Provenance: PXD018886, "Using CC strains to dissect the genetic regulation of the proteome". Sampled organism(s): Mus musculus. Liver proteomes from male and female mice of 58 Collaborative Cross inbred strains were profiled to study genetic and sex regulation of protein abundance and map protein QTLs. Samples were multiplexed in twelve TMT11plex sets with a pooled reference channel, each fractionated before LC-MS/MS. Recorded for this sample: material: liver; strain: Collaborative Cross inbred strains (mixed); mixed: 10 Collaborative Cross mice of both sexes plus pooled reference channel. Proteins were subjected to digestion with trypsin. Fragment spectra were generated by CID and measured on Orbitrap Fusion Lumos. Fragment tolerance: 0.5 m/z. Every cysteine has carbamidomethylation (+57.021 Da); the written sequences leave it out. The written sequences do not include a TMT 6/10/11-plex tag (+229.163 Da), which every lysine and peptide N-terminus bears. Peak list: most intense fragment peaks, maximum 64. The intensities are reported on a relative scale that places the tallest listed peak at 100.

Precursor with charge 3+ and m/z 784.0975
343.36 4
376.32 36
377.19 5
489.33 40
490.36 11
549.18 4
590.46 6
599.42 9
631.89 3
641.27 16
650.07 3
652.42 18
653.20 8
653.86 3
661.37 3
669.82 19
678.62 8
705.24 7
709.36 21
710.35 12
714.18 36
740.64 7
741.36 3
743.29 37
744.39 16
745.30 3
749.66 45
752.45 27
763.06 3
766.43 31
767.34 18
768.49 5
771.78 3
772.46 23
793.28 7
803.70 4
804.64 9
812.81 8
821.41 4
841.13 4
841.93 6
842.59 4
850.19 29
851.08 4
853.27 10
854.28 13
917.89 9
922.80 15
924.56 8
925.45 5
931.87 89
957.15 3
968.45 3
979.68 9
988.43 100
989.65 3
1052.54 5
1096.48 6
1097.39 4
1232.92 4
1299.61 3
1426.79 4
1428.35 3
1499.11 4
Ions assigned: y1 (376.32), y2 (489.33), y3 (652.42), y4 (709.36), y5 (766.43), y6 (853.27), y7 (924.56), y9 (1052.54), y14^2+ (804.64), b1 (343.36), b5 (743.29), b7 (968.45), b8 (1096.48), b9^2+ (599.42), b10^2+ (650.07), b11^2+ (678.62), b12 (1426.79), b12^2+ (714.18), b13^2+ (749.66), b15^2+ (821.41), b16^2+ (850.19), b17^2+ (931.87), b18^2+ (988.43), b9-H2O^2+ (590.46), b16-H2O^2+ (841.13), b10-H2O^2+ or b10-NH3^2+ (641.27), b11-H2O^2+ or b11-NH3^2+ (669.82), y1 M+1 (377.19), y2 M+1 (490.36), y4 M+1 (710.35), b5 M+1 (744.39), y5 M+1 (767.34), y7 M+1 (925.45), b8 M+1 (1097.39)
Putative peptide: ITNGQPQQTTGAASGGYIK - 99%
Modified residues: only the fixed ones
Error: +0.5 ppm
Matched intensity: 77%
Bond coverage: 14 of 18
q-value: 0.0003
Protein: Synaptosomal-associated protein 23 (Snap23, O09044)
Location: 122-140